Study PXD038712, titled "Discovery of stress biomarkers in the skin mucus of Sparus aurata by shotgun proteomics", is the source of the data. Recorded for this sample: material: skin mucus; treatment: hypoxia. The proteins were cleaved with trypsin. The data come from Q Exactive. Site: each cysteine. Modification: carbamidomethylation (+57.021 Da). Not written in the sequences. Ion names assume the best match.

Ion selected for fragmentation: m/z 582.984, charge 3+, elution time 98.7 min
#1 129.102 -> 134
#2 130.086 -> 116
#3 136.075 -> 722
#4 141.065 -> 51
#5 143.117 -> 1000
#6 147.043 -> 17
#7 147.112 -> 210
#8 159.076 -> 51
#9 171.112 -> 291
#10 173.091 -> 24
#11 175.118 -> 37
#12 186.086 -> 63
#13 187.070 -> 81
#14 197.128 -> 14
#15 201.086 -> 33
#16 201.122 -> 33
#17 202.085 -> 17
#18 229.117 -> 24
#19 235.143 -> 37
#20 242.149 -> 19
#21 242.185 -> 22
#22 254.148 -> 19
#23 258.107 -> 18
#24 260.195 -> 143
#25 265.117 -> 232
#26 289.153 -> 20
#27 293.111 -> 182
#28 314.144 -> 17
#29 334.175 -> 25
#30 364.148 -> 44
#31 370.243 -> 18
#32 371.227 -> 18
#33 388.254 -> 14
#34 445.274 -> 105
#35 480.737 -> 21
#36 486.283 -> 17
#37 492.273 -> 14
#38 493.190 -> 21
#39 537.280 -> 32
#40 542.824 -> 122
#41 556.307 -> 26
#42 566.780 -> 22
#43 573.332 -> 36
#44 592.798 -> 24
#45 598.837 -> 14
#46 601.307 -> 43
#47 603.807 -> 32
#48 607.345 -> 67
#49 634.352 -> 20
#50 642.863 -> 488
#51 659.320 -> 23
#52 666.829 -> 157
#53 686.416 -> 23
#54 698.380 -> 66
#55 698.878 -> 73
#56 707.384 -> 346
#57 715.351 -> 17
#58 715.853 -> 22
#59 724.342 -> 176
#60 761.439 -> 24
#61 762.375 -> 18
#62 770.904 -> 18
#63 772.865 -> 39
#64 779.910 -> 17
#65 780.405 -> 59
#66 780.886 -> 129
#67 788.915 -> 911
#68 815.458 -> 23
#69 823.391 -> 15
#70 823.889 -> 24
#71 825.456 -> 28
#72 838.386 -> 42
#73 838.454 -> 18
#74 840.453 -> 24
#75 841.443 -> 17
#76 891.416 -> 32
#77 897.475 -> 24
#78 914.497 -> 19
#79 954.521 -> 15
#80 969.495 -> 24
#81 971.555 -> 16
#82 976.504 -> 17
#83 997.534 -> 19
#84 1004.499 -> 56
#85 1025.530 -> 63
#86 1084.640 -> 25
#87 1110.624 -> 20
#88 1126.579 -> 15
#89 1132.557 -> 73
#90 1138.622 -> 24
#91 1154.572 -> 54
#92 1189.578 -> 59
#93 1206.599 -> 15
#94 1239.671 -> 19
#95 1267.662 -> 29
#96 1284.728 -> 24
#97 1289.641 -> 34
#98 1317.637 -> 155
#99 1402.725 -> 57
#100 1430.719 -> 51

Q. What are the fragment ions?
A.
- y1 +K, 147.112
- y2 +I, 260.195
- y3 +Q, 388.254
- y4 +G, 445.274
- y5 +Q, 573.332
- y6 +L, 686.416
- y7 +E, 815.458
- y8 +R, 971.555
- y8^2, 486.283
- y9 +L, 1084.640
- y9^2, 542.824
- y10^2 +E, 607.345
- y11 +A, 1284.728
- y11^2, 642.863
- y12^2 +E, 707.384
- y13^2 +Y, 788.915
- y14^2 +V, 838.454
- b2 +AV, 171.112
- b3 +Y, 334.175
- y1-18, 129.102
- y1-17, 130.086
- y2-18, 242.185
- y3-18, 370.243
- y3-17, 371.227
- y5-17, 556.307
- y10-17^2, 598.837
- y11-17^2, 634.352
- y12-18^2, 698.380
- y13-18^2, 779.910
- y13-17^2, 780.405
- a2, 143.117
- internal EA-28, 173.091
- internal QG, 186.086
- internal EA, 201.086
- internal LQ, 242.149
- internal YE-28, 265.117
- internal YE, 293.111
- internal QGQ, 314.144
- internal YEA, 364.148
- internal YEAE, 493.190
- imm. Y, 136.075
- y12-18^2 iso1, 698.878

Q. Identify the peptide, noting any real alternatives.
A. AVYEAELRELQGQIK
Certainty: confident